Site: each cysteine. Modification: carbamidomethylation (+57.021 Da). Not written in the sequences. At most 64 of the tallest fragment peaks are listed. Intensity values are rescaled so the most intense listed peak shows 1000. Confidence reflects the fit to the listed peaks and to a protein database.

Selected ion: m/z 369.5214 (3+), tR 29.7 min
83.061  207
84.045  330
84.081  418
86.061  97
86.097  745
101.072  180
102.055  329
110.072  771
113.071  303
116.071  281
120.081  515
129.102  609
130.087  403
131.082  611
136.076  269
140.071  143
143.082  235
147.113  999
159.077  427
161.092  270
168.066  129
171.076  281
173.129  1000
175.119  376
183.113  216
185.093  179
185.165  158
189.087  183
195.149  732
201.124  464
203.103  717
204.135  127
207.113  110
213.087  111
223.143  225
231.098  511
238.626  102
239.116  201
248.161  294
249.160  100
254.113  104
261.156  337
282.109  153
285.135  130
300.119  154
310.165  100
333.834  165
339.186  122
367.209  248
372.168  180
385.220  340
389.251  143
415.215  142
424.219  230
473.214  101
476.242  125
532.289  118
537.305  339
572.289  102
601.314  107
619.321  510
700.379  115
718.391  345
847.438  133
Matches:
- SATEQSGTGIR [tentative, 60%]
- QTSESNAKGGK [doubtful, 5%]
More than one sequence is compatible with the scan.
Marked peaks, taking the likeliest candidate:
83.061  207 ?
84.045  330 imm(E-H2O)
84.081  418 ?
86.061  97 ?
86.097  745 imm(L/I)
101.072  180 imm(Q)
102.055  329 imm(E)
110.072  771 ?
113.071  303 ?
116.071  281 ?
120.081  515 ?
129.102  609 ?
130.087  403 ?
131.082  611 a2
136.076  269 ?
140.071  143 ?
143.082  235 ?
147.113  999 ?
159.077  427 b2
161.092  270 ?
168.066  129 ?
171.076  281 ?
173.129  1000 ?
175.119  376 y1
183.113  216 ?
185.093  179 ?
185.165  158 ?
189.087  183 ?
195.149  732 ?
201.124  464 ?
203.103  717 ?
204.135  127 ?
207.113  110 ?
213.087  111 ?
223.143  225 ?
231.098  511 ?
238.626  102 ?
239.116  201 ?
248.161  294 ?
249.160  100 ?
254.113  104 ?
261.156  337 ?
282.109  153 ?
285.135  130 ?
300.119  154 ?
310.165  100 ?
333.834  165 ?
339.186  122 ?
367.209  248 ?
372.168  180 ?
385.220  340 ?
389.251  143 ?
415.215  142 y8-H2O 2+
424.219  230 y8 2+
473.214  101 ?
476.242  125 ?
532.289  118 ?
537.305  339 ?
572.289  102 ?
601.314  107 ?
619.321  510 ?
700.379  115 y7-H2O
718.391  345 y7
847.438  133 y8

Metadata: The study's record names Caenorhabditis elegans and Homo sapiens. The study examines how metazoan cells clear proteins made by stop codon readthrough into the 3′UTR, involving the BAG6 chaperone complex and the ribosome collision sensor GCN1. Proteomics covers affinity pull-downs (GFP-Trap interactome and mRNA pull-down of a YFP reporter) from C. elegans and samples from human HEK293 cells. Peptides were produced with trypsin as the protease. Instrument used: Q Exactive HF. Fragmentation used: HCD.